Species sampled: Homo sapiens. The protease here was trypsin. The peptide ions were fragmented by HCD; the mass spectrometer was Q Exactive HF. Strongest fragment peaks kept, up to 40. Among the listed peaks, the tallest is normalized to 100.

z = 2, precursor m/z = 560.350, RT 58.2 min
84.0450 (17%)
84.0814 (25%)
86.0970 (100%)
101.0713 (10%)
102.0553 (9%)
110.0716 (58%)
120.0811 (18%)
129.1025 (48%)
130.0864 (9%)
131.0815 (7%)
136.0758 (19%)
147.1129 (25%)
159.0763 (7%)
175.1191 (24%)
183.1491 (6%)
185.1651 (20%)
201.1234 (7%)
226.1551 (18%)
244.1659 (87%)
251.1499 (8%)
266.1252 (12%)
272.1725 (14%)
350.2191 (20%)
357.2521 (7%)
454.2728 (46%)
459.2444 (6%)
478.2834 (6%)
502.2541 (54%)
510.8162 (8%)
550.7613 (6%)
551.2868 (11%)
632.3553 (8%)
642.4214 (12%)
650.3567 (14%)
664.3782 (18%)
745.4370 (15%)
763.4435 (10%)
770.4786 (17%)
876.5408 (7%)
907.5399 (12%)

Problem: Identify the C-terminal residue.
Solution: Lysine, symbol K.

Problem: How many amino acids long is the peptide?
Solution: It has 10 residues.

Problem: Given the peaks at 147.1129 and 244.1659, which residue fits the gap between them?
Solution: Observed 97.0530, residue mass 97.0528, matched to proline (P).

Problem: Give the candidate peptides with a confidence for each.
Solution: TQAHLLVLPK (98%)

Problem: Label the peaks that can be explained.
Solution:
imm. Q-NH3	84.0450
imm. K-NH3	84.0814
imm. L/I	86.0970
imm. Q	101.0713
imm. H	110.0716
y1-H2O	129.1025
y1-NH3	130.0864
y1	147.1129
y2-H2O	226.1551
y2	244.1659
internal HL	251.1499
y3	357.2521
b9-H2O^2+	478.2834
b5	551.2868
b6	664.3782
b7-H2O	745.4370
b7	763.4435
b8	876.5408